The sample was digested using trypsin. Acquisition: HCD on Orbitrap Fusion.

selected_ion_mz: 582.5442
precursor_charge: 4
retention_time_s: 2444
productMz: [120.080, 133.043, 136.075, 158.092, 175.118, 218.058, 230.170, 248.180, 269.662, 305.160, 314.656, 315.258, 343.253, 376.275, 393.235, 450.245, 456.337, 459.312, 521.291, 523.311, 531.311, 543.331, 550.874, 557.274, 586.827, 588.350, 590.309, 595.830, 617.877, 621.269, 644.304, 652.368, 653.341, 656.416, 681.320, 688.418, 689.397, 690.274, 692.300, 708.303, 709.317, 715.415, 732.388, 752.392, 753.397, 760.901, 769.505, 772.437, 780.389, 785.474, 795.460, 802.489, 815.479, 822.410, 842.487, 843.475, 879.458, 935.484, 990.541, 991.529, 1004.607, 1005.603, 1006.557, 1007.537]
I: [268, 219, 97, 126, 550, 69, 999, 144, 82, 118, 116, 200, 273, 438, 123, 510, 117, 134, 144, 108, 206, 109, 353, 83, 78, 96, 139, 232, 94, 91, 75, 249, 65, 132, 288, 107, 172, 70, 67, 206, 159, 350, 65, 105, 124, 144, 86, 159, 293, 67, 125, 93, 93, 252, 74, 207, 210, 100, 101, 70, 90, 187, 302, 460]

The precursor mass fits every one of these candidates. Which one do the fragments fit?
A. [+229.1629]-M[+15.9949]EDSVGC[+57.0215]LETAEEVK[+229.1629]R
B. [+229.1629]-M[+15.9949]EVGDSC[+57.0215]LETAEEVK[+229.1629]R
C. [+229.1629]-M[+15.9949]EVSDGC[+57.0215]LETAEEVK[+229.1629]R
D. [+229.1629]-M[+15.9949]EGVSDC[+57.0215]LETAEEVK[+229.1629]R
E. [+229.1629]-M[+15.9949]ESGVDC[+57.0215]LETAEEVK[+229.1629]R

Answer: A
Count of matched b and y ions: 8 for A, 5 for B, 6 for C, 5 for D and 5 for E.

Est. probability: 0.99
Assignments: 175.118 y_1, 531.311 y_7++, 595.830 y_8++, 652.368 y_9++, 732.388 y_10++, 760.901 y_11++, 621.269 b_3, 708.303 b_4, 158.092 y_1-NH3, 586.827 y_8-H2O++, 752.392 y_11-NH3++, 557.274 b_3-CH4SO, 644.304 b_4-CH4SO, 133.043 immonium C(cam), 230.170 tag ion